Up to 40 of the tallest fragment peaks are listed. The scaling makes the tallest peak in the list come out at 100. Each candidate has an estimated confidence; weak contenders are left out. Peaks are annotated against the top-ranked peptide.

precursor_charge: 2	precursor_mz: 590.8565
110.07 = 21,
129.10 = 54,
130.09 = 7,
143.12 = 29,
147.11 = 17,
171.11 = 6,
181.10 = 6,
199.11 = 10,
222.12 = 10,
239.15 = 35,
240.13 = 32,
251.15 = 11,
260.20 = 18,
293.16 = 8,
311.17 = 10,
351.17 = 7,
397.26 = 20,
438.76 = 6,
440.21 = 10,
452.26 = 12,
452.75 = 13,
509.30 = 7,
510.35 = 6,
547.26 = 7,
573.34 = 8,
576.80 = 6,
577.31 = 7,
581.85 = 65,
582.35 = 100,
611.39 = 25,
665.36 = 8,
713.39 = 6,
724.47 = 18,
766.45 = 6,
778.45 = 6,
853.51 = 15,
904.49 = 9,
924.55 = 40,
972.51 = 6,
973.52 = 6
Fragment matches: [(147.11, "y1 +K"), (260.20, "y2 +L"), (397.26, "y3 +H"), (611.39, "y5 +TL"), (724.47, "y6 +I"), (853.51, "y7 +E"), (924.55, "y8 +A"), (129.10, "y1-H2O"), (130.09, "y1-NH3"), (239.15, "b2-H2O"), (240.13, "b2-NH3"), (311.17, "b3-NH3"), (440.21, "b4-NH3"), (766.45, "b7-H2O"), (904.49, "b8-NH3"), (452.26, "b8-H2O^2"), (581.85, "parent-H2O^2"), (582.35, "parent-NH3^2"), (251.15, "int LH"), (110.07, "immonium H")]
Peptide call: QKAEITLHLK
Match confidence: 0.99
Also possible: none found
Modifications: none | Chemical formula: C53H93N15O15 | Theoretical neutral mass: 1179.6976 Da | Intensity explained: 76% | Bond coverage: 7 of 9 | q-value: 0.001 | Source protein: Ribosome hibernation promoting factor (raiA, A0AAW9D015) | Position in protein: 53-62 | Species: Burkholderia thailandensis | Residues whose order the peaks leave open: Q1-K2, T6-L7

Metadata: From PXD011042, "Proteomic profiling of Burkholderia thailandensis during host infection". Species in the dataset: Homo sapiens and Burkholderia thailandensis. The study applies BONCAT labelling (azidonorleucine incorporated through an engineered methionyl-tRNA synthetase, then biotin click chemistry and streptavidin enrichment) to Burkholderia thailandensis. It profiles the bacterial proteome during infection of A549 human lung epithelial cells and compares it with bacterial monoculture in LB. Input lysates and enriched eluates were analysed, with three biological replicates per condition for the quantitative comparison. For digestion, trypsin was used. What were the spectra measured on? Q Exactive.